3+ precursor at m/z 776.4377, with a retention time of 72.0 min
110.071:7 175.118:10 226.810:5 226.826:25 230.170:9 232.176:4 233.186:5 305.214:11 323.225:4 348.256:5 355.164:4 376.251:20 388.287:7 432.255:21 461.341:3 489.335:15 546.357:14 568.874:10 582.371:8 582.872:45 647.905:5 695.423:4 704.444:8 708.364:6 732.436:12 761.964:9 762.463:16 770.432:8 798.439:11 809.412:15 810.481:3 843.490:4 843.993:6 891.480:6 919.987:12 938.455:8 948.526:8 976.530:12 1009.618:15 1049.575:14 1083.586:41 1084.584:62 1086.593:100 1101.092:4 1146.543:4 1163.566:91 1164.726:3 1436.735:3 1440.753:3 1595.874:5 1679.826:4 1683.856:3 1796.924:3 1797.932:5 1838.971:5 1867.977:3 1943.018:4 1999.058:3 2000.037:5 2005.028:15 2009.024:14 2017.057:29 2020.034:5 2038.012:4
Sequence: (tmtpro)-ALGWK(tmtpro)PQETFESGIR (confidence 0.99)
Elemental formula: C94[13C]14H169N23[15N]4O29 | Calculated mass: 2326.2931 Da | Intensity explained: 44% | Cleavages seen: 10 of 14 | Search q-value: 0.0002 | Neutral mass: 2326.291 Da
Labelled peaks:
| m/z | ion |
|---|---|
| 175.118 | y1 |
| 305.214 | intact tag |
| 348.256 | a1 |
| 376.251 | b1 |
| 432.255 | y4 |
| 461.341 | a2 |
| 489.335 | b2 |
| 546.357 | b3 |
| 582.872 | b5(2+) |
| 695.423 | b7(2+) |
| 704.444 | a4 |
| 708.364 | y6 |
| 732.436 | b4 |
| 770.432 | precursor-H2O(3+) |
| 798.439 | y11(2+) |
| 809.412 | y7 |
| 810.481 | b9(2+) |
| 891.480 | y12(2+) |
| 919.987 | y13(2+) |
| 938.455 | y8 |
| 948.526 | b11(2+) |
| 976.530 | y14(2+) |
| 1146.543 | y10-NH3 |
| 1163.566 | y10 |
| 1164.726 | b5 |
| 1595.874 | y11 |
| 1838.971 | y13 |

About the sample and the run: The digest was prepared with trypsin. These spectra were measured on Orbitrap Fusion Lumos.